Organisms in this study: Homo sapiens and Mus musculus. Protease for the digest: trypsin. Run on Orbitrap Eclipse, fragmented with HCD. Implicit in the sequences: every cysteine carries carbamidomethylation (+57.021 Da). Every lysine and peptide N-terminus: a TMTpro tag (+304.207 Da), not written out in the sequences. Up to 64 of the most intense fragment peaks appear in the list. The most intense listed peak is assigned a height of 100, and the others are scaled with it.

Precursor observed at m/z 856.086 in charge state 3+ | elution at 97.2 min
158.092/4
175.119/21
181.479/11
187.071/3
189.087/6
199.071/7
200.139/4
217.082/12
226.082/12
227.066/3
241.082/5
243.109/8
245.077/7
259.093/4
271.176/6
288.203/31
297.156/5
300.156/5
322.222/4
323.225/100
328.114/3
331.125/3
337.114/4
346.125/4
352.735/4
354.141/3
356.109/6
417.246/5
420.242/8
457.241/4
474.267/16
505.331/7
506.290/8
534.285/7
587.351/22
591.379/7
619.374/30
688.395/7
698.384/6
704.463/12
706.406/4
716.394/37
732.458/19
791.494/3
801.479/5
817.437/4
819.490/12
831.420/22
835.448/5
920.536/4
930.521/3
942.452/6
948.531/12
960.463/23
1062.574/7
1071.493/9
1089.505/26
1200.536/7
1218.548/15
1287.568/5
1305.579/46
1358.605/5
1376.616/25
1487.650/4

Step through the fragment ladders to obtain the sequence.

At charge 3+, a precursor m/z of 856.086 gives a neutral mass of 2565.236 Da.

Here is the y series, read from the C-terminus and starting from water plus a proton (19.018):
y1 175.119: +156.101 = R
y2 288.203: +113.084 = L/I
y3 417.246: +129.043 = E
y4 474.267: +57.021 = G
y5 587.351: +113.084 = L/I
y6 716.394: +129.043 = E
y7 831.420: +115.026 = D
y8 960.463: +129.043 = E
y9 1089.505: +129.042 = E
y10 1218.548: +129.043 = E
y11 1305.579: +87.031 = S
y12 1376.616: +71.037 = A
How far from the last y ion to MH+? 1189.63 = a stretch of undetermined residues

b series, reading in from the N-terminus, initial value a proton (1.007):
b2 505.331: +504.324 = maybe L/I + S, or T + V, after taking off the terminal +304.21; order not shown
b3 619.374: +114.043 = N
b4 732.458: +113.084 = L/I
b5 819.490: +87.032 = S
b6 948.531: +129.041 = E
b7 1062.574: +114.043 = N

Across the two ladders, b 1062.574 to the complement of y 1376.616: 128.06 = Q

Result: {504.324}NLSENQASEEEDELGELR, incomplete where a mass is shown. Leu and Ile weigh the same, so both are written L.

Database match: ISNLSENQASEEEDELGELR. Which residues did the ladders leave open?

(+304.21)-IS accounts for the 504.324 gap (calc. 504.323).
Its calculated mass is 2565.237 Da, and the precursor gives 2565.236.

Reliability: 0.99
Ion assignments: y1 at 175.12, y2 at 288.20, y3 at 417.25, y4 at 474.27, y5 at 587.35, y6 at 716.39, y7 at 831.42, y8 at 960.46, y9 at 1089.51, y10 at 1218.55, y11 at 1305.58, y12 at 1376.62, b2 at 505.33, b3 at 619.37, b4 at 732.46, b5 at 819.49, b6 at 948.53, b7 at 1062.57, y1-NH3 at 158.09, y2-NH3 at 271.18, y4-NH3 at 457.24, y6-H2O at 698.38, y8-H2O at 942.45, y9-H2O at 1071.49, y10-H2O at 1200.54, y11-H2O at 1287.57, y12-H2O at 1358.61, y13-NH3 at 1487.65, b5-H2O at 801.48, b6-H2O at 930.52, a3 at 591.38, a4 at 704.46, a5 at 791.49, a6 at 920.54, internal GE at 187.07, internal SE-CO at 189.09, internal SE-H2O at 199.07, internal SE at 217.08, internal ED-H2O at 227.07, internal EE-H2O at 241.08, internal NQ at 243.11, internal ED at 245.08, internal EE at 259.09, internal ELG at 300.16, internal SEE-H2O at 328.11, internal SEN at 331.13, internal SEE at 346.13